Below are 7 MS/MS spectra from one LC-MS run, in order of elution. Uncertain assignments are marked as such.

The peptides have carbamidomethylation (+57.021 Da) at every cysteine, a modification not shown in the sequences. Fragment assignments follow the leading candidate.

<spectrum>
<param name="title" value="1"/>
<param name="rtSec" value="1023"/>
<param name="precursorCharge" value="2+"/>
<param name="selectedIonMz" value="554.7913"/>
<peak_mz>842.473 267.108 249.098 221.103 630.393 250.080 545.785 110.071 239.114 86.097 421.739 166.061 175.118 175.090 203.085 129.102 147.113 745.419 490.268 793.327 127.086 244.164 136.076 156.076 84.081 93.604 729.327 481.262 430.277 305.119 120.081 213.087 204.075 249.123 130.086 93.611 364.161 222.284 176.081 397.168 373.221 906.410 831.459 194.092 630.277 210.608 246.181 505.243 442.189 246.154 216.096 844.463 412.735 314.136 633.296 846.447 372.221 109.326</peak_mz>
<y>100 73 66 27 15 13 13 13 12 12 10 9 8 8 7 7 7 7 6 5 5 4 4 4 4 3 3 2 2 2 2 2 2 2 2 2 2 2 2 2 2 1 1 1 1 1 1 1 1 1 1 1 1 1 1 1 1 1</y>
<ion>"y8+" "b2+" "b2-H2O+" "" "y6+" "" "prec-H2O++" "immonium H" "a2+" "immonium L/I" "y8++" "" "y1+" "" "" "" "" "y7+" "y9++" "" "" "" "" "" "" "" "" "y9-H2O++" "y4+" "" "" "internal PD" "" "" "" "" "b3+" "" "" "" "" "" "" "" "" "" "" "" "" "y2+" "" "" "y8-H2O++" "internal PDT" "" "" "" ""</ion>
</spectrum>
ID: EHPDTVALAR
Estimated probability: 95%
Monoisotopic mass: 1107.5673 Da; Error: +0.7 ppm; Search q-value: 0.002; From protein: long-chain-fatty-acid--CoA ligase (PSYICH_LOCUS13711, A0A9P0D114); Neutral mass: 1107.568 Da

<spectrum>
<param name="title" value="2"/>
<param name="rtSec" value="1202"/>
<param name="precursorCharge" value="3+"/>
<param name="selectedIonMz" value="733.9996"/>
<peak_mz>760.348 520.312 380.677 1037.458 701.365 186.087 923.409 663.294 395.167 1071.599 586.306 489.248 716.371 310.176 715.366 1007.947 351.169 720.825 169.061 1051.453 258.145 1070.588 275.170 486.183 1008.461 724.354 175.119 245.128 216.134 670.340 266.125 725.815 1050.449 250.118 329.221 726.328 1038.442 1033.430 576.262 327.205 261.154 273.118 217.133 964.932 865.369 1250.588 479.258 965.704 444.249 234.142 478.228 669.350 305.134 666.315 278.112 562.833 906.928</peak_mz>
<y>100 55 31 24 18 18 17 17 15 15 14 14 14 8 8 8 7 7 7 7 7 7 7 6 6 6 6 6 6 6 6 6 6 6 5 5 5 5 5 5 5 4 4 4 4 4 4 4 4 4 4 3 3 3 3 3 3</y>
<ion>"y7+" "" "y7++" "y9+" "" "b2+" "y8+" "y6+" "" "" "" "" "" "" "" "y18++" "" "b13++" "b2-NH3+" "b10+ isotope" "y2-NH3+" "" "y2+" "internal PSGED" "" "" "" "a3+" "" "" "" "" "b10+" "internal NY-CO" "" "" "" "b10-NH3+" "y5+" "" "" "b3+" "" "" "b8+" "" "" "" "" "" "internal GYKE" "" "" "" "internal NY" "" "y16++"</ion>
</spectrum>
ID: ANSDGYKEQGINYPSGEDQK
Estimated probability: 99%
Monoisotopic mass: 2198.9716 Da; Error: +2.4 ppm; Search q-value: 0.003; From protein: Uncharacterized protein (PSYICH_LOCUS4384, A0A9P0CR35); Neutral mass: 2198.977 Da

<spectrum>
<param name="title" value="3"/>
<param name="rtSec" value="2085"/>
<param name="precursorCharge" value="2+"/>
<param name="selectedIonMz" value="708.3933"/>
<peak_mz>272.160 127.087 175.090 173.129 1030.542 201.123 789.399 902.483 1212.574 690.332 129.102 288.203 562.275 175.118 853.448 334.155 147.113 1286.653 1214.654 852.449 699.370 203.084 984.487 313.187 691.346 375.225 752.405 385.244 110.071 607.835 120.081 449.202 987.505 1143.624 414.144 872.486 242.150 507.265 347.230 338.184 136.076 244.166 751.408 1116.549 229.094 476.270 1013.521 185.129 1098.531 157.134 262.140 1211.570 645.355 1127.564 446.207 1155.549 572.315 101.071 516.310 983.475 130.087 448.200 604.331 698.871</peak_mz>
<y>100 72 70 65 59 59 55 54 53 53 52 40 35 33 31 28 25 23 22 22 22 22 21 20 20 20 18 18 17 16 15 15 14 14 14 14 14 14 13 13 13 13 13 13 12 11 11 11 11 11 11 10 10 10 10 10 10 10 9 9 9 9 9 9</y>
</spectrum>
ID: none found
Neutral mass: 1414.772 Da
Several fragments fit a peptide of similar m/z: AMGGNMTFQESLK/2 at m/z 707.33, with y1+ 147.113, b2+ 203.084, y3+ 347.230, y4+ 476.270, y5+ 604.331, y7+ 852.449, y11+ 1211.570

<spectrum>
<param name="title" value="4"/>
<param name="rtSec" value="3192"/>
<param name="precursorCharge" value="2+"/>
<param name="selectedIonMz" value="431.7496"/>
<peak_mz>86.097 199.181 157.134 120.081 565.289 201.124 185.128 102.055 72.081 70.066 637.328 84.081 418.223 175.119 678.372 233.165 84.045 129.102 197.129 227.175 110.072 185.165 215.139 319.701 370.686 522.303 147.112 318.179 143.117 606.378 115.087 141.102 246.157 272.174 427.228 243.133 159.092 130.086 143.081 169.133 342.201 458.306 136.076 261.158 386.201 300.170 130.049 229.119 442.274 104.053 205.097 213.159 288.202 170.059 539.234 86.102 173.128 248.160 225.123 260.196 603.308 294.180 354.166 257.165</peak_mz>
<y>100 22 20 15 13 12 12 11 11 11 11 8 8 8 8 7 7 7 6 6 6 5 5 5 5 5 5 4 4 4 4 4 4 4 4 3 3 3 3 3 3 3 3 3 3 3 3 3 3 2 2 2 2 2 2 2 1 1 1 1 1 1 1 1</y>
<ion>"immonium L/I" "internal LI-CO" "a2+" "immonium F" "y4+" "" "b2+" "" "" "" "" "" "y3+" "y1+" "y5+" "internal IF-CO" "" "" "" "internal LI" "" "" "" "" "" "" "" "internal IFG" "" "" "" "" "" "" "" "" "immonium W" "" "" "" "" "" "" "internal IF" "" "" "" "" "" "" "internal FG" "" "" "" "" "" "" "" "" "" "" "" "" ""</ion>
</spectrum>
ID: ALIFGWR
Estimated probability: 50%
Neutral mass: 861.485 Da

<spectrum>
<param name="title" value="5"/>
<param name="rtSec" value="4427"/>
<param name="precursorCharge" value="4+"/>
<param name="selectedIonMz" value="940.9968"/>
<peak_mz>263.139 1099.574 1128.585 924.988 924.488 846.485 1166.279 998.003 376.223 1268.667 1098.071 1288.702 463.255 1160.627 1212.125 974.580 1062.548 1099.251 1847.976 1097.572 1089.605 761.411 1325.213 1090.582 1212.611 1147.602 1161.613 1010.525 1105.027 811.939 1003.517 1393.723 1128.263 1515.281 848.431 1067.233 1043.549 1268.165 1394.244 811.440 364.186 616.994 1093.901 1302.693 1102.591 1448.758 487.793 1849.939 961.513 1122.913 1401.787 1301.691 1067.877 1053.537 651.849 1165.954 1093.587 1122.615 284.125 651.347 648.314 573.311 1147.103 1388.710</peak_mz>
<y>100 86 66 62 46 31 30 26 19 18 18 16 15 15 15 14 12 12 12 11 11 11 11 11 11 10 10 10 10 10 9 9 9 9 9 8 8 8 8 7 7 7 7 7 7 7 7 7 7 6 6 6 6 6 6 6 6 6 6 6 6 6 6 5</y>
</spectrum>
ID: unidentified
Neutral mass: 3759.958 Da

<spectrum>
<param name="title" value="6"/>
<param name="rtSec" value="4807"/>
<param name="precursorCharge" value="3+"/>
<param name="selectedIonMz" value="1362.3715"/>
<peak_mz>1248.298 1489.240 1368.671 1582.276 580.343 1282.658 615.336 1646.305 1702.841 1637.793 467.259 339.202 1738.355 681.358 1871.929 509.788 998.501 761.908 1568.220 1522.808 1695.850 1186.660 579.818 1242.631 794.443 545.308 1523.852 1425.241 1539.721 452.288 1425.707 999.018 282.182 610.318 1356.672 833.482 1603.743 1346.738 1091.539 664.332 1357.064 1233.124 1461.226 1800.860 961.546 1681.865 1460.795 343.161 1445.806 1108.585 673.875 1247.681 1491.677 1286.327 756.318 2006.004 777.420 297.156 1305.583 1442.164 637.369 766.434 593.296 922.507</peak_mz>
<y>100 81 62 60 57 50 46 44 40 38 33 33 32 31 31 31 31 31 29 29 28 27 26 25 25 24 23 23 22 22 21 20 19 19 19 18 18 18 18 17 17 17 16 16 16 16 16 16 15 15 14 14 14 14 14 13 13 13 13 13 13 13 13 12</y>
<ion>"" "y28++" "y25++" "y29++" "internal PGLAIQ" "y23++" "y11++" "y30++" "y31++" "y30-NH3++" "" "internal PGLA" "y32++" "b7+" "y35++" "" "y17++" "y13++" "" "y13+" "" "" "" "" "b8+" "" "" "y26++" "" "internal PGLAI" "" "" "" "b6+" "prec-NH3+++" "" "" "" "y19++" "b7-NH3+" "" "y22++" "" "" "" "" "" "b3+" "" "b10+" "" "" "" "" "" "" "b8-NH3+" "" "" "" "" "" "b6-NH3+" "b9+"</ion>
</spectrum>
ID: DNLPGLAIQWGAIGDVGLLADTQEDHRELEVGGTLQQR
Estimated probability: 90%
Monoisotopic mass: 4084.0614 Da; Error: +7.7 ppm; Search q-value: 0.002; From protein: Uncharacterized protein (PSYICH_LOCUS4384, A0A9P0CR35); Neutral mass: 4084.093 Da

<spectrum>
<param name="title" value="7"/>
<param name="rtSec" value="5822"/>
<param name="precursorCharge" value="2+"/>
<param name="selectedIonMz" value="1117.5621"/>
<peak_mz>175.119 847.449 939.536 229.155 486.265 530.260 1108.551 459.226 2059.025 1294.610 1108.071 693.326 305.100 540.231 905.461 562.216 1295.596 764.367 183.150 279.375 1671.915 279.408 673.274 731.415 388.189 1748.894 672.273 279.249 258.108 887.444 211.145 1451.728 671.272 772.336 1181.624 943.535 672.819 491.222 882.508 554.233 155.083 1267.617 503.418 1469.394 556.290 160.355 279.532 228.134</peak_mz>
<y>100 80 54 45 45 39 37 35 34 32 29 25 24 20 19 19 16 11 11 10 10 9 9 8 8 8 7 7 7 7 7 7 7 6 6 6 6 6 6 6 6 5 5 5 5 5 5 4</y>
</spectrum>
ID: unknown
Neutral mass: 2233.110 Da

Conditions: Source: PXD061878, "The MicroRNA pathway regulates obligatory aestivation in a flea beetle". Organism: Psylliodes chrysocephalus. Conditions of this sample: material: whole body, adult females (pool of 4). enzyme=trypsin. Precursors were fragmented using HCD; instrument: Q Exactive.